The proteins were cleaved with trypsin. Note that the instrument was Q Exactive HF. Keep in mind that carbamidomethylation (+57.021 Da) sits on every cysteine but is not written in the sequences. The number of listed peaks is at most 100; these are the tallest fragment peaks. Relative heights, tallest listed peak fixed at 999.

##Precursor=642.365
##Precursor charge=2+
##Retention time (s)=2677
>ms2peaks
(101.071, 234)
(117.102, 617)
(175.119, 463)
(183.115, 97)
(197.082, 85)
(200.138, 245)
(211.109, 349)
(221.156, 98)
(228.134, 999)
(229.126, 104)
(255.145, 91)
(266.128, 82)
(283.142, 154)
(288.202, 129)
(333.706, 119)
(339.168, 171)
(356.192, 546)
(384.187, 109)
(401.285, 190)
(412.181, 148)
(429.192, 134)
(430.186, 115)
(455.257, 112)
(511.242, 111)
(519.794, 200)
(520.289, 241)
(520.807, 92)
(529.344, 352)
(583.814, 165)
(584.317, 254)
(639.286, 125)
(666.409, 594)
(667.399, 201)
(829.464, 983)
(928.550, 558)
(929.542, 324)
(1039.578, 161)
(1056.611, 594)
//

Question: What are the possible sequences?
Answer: VQQVYHQIIR (0.99)

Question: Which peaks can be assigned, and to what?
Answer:
  101.071 imm. Q
  175.119 y1+
  200.138 a2+
  211.109 b2-NH3+
  228.134 b2+
  288.202 y2+
  333.706 y5++
  339.168 b3-NH3+
  356.192 b3+
  401.285 y3+
  455.257 b4+
  520.289 y8-NH3++
  529.344 y4+
  584.317 y9-NH3++
  666.409 y5+
  829.464 y6+
  928.550 y7+
  1039.578 y8-NH3+
  1056.611 y8+

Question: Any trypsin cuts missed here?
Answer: No missed sites.